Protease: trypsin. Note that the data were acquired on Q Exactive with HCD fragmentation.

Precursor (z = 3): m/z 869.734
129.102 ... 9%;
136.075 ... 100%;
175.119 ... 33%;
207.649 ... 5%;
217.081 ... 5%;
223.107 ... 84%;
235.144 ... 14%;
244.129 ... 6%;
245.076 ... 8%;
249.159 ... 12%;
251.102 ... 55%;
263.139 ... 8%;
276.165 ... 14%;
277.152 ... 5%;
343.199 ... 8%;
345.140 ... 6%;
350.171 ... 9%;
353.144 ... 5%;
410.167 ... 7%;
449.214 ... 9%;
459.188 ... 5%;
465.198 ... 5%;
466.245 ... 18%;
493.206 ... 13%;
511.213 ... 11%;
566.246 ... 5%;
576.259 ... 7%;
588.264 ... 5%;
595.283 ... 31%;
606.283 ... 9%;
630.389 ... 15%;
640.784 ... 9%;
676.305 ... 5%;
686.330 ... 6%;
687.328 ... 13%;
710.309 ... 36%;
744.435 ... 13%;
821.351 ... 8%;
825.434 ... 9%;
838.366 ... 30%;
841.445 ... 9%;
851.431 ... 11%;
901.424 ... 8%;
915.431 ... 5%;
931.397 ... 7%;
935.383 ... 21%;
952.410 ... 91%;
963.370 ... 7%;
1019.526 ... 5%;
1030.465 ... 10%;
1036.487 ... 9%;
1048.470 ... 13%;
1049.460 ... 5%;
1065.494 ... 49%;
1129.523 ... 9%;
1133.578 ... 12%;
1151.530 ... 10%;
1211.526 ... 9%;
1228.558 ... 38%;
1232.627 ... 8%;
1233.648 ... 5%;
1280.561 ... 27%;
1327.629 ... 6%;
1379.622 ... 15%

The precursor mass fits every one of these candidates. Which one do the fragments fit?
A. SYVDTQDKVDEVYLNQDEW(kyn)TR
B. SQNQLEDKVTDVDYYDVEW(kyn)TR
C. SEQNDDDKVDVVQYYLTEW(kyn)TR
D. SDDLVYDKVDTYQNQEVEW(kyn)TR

Answer: A (SYVDTQDKVDEVYLNQDEW(kyn)TR).

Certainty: very likely, 90%
Fragment assignments: {"immonium Y": 136.075, "y(1)": 175.119, "int DT": 217.081, "a(2)": 223.107, "int YV-CO": 235.144, "int DK": 244.129, "int DE": 245.076, "int YL-CO": 249.159, "b(2)": 251.102, "int YV": 263.139, "y(2)": 276.165, "int YL": 277.152, "int DKV": 343.199, "int DTQ": 345.140, "b(3)": 350.171, "y(3)-NH3": 449.214, "b(4)": 465.198, "y(3)": 466.245, "b(5)": 566.246, "b(10) 2+": 576.259, "y(4)": 595.283, "b(11) 2+": 640.784, "y(5)": 710.309, "y(6)-NH3": 821.351, "y(6)": 838.366, "y(7)-NH3": 935.383, "y(7)": 952.410, "b(9)": 1036.487, "y(8)-NH3": 1048.470, "y(8)": 1065.494, "y(18) 2+": 1129.523, "b(10)": 1151.530, "y(9)-NH3": 1211.526, "y(9)": 1228.558, "b(11)": 1280.561, "y(10)": 1327.629, "b(12)": 1379.622}